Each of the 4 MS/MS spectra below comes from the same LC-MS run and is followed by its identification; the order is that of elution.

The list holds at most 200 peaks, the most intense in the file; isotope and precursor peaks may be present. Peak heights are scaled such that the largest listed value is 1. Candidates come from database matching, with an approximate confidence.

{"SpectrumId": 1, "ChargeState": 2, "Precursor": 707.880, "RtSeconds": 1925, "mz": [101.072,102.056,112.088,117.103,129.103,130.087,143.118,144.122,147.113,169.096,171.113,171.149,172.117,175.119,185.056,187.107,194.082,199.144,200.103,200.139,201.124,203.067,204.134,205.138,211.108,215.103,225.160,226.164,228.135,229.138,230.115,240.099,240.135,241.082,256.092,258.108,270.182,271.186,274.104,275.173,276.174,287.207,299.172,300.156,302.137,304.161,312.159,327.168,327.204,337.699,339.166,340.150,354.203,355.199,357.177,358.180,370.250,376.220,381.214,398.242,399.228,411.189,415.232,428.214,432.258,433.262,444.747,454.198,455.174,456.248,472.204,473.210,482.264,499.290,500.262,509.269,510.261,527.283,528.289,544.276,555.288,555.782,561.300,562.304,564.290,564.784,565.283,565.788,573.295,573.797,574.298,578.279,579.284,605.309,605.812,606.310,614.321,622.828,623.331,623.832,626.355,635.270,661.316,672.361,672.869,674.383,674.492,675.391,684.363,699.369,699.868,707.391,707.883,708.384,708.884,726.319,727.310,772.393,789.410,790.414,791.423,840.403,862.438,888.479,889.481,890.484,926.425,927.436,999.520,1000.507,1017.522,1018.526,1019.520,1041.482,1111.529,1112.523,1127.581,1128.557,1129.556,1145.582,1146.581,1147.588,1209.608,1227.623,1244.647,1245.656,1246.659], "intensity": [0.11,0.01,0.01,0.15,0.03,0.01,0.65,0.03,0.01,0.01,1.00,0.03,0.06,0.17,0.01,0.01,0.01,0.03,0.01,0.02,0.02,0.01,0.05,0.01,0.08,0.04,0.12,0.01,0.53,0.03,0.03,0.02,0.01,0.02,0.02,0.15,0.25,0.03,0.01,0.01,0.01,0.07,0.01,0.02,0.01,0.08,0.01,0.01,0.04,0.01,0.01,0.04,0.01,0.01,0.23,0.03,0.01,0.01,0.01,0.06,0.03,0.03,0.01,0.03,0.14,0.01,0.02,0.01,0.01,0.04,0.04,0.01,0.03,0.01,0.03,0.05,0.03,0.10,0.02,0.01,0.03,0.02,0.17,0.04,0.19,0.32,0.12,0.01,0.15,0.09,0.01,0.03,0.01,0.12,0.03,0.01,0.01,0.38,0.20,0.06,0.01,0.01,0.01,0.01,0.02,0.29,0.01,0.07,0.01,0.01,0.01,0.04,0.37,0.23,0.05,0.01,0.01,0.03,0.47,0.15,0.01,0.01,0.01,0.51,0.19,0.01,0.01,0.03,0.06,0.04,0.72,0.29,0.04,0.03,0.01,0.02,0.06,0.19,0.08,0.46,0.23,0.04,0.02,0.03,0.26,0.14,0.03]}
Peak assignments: 175.12 is y1 | 304.16 is y2 | 432.26 is y3 | 561.30 is y4 | 674.38 is y5 | 789.41 is y6 | 888.48 is y7 | 444.75 is y7++ | 1017.52 is y8 | 509.27 is y8++ | 1145.58 is y9 | 573.30 is y9++ | 1244.65 is y10 | 622.83 is y10++ | 672.36 is y11++ | 171.11 is b2 | 270.18 is b3 | 398.24 is b4 | 527.28 is b5 | 626.36 is b6 | 415.23 is y3-NH3 | 544.28 is y4-NH3 | 999.52 is y8-H2O | 500.26 is y8-H2O++ | 1127.58 is y9-H2O | 1128.56 is y9-NH3 | 564.29 is y9-H2O++ | 564.78 is y9-NH3++ | 1227.62 is y10-NH3 | 614.32 is y10-NH3++ | 381.21 is b4-NH3 | 510.26 is b5-NH3 | 143.12 is a2 | 499.29 is a5 | 699.37 is parent-NH3++ | 707.88 is parent++ | 171.15 is VV-CO internal | 187.11 is VD-CO internal | 199.14 is VV internal | 200.14 is VQ-CO internal | 215.10 is VD internal | 228.14 is VQ internal | 230.12 is QE-CO internal | 240.10 is QE-H2O internal | 258.11 is QE internal | 327.20 is VVQ internal | 339.17 is VQE-H2O internal | 357.18 is VQE internal | 456.25 is VVQE internal | 472.20 is QEVD internal | 101.07 is Imm-Q | 102.06 is Imm-E | 112.09 is Imm-R-NH3 | 144.12 is a2 isotope | 172.12 is b2 isotope | 229.14 is VQ internal isotope | 271.19 is b3 isotope | 358.18 is VQE internal isotope | 433.26 is y3 isotope | 473.21 is QEVD internal isotope | 528.29 is b5 isotope | 562.30 is y4 isotope | 565.28 is y9-NH3++ isotope | 565.79 is y9-NH3++ 2nd isotope | 573.80 is y9++ isotope | 574.30 is y9++ 2nd isotope | 623.33 is y10++ isotope | 623.83 is y10++ 2nd isotope | 675.39 is y5 isotope | 699.87 is parent-NH3++ isotope | 708.38 is parent++ isotope | 708.88 is parent++ 2nd isotope | 790.41 is y6 isotope | 791.42 is y6 2nd isotope | 889.48 is y7 isotope | 890.48 is y7 2nd isotope | 1018.53 is y8 isotope | 1129.56 is y9-NH3 isotope | 1146.58 is y9 isotope | 1147.59 is y9 2nd isotope | 1245.66 is y10 isotope | 1246.66 is y10 2nd isotope
Best match: AVVQEVDIEKER
ID confidence: 99%
Explained intensity: 87%
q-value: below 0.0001
Protein: 30S ribosomal protein S1 (Pden_3786, A1B8K8)
Organism: Paracoccus denitrificans
Measured neutral mass: 1413.745 Da

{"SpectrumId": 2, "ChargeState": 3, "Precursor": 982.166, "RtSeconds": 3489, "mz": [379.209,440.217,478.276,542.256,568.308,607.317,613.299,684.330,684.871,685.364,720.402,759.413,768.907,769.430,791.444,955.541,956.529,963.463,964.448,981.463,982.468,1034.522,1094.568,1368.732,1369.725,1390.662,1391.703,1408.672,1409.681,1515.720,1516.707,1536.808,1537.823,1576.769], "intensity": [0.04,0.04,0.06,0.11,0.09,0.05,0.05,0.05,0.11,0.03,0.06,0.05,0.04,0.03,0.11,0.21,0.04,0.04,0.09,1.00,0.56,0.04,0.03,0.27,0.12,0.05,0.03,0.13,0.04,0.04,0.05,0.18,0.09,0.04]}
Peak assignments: 759.41 is y6 | 955.54 is y8 | 1368.73 is y12 | 684.87 is y12++ | 1536.81 is y14 | 768.91 is y14++ | 379.21 is b4 | 478.28 is b5 | 607.32 is b6 | 720.40 is b7 | 791.44 is b8 | 1034.52 is b11 | 1408.67 is b15 | 1576.77 is b17 | 1390.66 is b15-H2O | 1369.73 is y12 isotope | 1409.68 is b15 isotope | 1537.82 is y14 isotope
Best match: GIAHVELADGAGSETPAPSTQPVFHTVQK
ID confidence: 90%
Explained intensity: 42%
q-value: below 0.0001
Protein: Potassium binding protein Kbp (Pden_2004, A1B3K2)
Organism: Paracoccus denitrificans
Measured neutral mass: 2943.476 Da

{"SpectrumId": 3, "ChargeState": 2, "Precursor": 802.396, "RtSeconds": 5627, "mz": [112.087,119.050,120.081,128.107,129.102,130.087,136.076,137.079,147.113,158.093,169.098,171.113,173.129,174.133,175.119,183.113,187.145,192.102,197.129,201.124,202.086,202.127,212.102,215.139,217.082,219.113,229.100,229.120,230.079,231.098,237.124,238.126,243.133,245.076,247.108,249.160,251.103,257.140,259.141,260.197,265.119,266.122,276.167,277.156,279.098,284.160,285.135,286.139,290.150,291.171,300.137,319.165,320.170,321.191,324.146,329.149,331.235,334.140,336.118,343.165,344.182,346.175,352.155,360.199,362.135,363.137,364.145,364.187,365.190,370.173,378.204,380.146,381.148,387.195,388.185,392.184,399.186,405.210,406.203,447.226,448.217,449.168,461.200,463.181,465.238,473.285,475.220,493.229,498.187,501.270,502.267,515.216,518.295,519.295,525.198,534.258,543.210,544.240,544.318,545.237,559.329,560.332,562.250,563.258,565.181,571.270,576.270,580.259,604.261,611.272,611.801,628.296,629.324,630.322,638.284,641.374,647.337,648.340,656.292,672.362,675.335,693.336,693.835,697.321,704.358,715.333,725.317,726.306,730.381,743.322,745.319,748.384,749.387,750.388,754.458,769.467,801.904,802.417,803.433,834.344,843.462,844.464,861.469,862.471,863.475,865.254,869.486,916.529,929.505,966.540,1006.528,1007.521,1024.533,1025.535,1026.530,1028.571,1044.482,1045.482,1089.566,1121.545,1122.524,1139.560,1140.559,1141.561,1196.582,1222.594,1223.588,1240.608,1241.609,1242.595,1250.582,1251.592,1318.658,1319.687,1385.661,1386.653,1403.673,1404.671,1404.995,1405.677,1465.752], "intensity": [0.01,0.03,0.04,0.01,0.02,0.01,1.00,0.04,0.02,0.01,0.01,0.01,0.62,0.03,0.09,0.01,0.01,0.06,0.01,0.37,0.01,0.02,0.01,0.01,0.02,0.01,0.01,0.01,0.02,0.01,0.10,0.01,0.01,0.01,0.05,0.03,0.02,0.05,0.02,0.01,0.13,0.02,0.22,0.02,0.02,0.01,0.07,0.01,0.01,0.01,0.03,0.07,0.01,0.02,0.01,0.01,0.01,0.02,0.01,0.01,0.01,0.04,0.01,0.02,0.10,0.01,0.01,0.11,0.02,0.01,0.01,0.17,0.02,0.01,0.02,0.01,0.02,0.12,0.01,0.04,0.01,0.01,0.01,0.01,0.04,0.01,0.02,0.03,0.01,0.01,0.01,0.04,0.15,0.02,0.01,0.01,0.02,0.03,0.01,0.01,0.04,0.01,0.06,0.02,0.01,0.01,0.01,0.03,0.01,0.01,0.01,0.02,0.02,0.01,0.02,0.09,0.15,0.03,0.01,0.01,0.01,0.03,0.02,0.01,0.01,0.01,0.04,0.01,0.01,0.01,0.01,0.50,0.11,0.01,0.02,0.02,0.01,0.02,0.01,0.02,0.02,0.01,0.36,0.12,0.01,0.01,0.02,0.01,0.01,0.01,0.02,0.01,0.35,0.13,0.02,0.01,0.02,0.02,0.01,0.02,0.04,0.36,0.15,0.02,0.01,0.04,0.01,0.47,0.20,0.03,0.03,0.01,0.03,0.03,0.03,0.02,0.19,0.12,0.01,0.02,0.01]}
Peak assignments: 175.12 is y1 | 276.17 is y2 | 405.21 is y3 | 518.30 is y4 | 647.34 is y5 | 748.38 is y6 | 861.47 is y7 | 1024.53 is y8 | 1139.56 is y9 | 1240.61 is y10 | 1403.67 is y11 | 201.12 is b2 | 364.19 is b3 | 465.24 is b4 | 580.26 is b5 | 743.32 is b6 | 158.09 is y1-NH3 | 259.14 is y2-NH3 | 387.20 is y3-H2O | 388.19 is y3-NH3 | 501.27 is y4-NH3 | 629.32 is y5-H2O | 730.38 is y6-H2O | 843.46 is y7-H2O | 1006.53 is y8-H2O | 1121.55 is y9-H2O | 1122.52 is y9-NH3 | 1222.59 is y10-H2O | 611.80 is y10-H2O++ | 1385.66 is y11-H2O | 693.34 is y11-H2O++ | 183.11 is b2-H2O | 346.18 is b3-H2O | 447.23 is b4-H2O | 562.25 is b5-H2O | 725.32 is b6-H2O | 173.13 is a2 | 715.33 is a6 | 187.15 is LT-CO internal | 197.13 is LT-H2O internal | 215.14 is LT internal | 217.08 is TD internal | 231.10 is TE internal | 237.12 is YT-CO internal | 243.13 is EI internal | 247.11 is YT-H2O internal | 249.16 is LY-CO internal | 251.10 is DY-CO internal | 265.12 is YT internal | 277.16 is LY internal | 279.10 is DY internal | 344.18 is LTE internal | 362.14 is YTD-H2O internal | 378.20 is LYT internal | 380.15 is YTD internal | 392.18 is DYL internal | 493.23 is LYTD internal | 543.21 is YTDY internal | 112.09 is Imm-R-NH3 | 136.08 is Imm-Y | 137.08 is Imm-Y isotope | 174.13 is a2 isotope | 202.13 is b2 isotope | 238.13 is YT-CO internal isotope | 266.12 is YT internal isotope | 363.14 is YTD-H2O internal isotope | 365.19 is b3 isotope | 381.15 is YTD internal isotope | 519.30 is y4 isotope | 563.26 is b5-H2O isotope | 630.32 is y5-H2O isotope | 648.34 is y5 isotope | 693.84 is y11-H2O++ isotope | 749.39 is y6 isotope | 750.39 is y6 2nd isotope | 844.46 is y7-H2O isotope | 862.47 is y7 isotope | 863.48 is y7 2nd isotope | 1025.54 is y8 isotope | 1026.53 is y8 2nd isotope | 1140.56 is y9 isotope | 1141.56 is y9 2nd isotope | 1223.59 is y10-H2O isotope | 1241.61 is y10 isotope | 1386.65 is y11-H2O isotope | 1404.67 is y11 isotope | 1405.68 is y11 2nd isotope
Best match: SLYTDYLTEIETR
ID confidence: 99%
Explained intensity: 84%
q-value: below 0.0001
Protein: Aconitase (Pden_4567, A1BAT6)
Organism: Paracoccus denitrificans
Measured neutral mass: 1602.777 Da
Apparently also in the isolation window: AGVENYQITLGGDGYDIPAIGQR, charge 3, m/z 803.07; its peaks: 360.20 is y3 | 473.29 is y4 | 544.32 is y5 | 641.37 is y6 | 754.46 is y7 | 869.49 is y8 | 1089.57 is b10

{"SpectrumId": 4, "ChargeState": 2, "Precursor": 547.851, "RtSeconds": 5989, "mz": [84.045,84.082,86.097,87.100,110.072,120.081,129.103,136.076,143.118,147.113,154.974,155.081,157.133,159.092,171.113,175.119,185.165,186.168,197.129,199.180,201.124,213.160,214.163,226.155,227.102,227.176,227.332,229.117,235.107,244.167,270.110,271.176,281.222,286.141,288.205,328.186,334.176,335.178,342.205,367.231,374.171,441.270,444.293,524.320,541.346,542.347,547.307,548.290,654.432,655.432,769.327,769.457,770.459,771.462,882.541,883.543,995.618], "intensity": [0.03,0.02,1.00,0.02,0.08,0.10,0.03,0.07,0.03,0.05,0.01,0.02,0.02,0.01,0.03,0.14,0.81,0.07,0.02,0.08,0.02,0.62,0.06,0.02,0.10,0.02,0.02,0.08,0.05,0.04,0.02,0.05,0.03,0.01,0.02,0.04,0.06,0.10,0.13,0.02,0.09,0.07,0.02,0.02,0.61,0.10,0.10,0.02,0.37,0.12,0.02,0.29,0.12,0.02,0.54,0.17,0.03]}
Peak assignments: 175.12 is y1 | 288.21 is y2 | 444.29 is y4 | 541.35 is y5 | 271.18 is y5++ | 654.43 is y6 | 769.46 is y7 | 882.54 is y8 | 995.62 is y9 | 213.16 is b2 | 441.27 is b4 | 524.32 is y5-NH3 | 185.17 is a2 | 155.08 is PG internal | 199.18 is LL-CO internal | 201.12 is LD-CO internal | 227.18 is LL internal | 229.12 is LD internal | 342.21 is LLD internal | 367.23 is LPGV internal | 86.10 is Imm-L/I | 87.10 is Imm-L/I isotope | 186.17 is a2 isotope | 214.16 is b2 isotope | 542.35 is y5 isotope | 655.43 is y6 isotope | 770.46 is y7 isotope | 771.46 is y7 2nd isotope | 883.54 is y8 isotope
Best match: VLLDLPGVLR
ID confidence: 99%
Explained intensity: 82%
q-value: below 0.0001
Protein: Transcriptional regulator, GntR family (Pden_2752, A1B5P2)
Organism: Paracoccus denitrificans
Measured neutral mass: 1093.687 Da

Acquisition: This one is from Paracoccus denitrificans PD1222. Sample details: strain: PD1222; material: cells; time: mid-exponential phase; extract: SDS lysate, tryptic peptides (SP3). Digestion of the proteins employed trypsin. Which instrument? Q Exactive.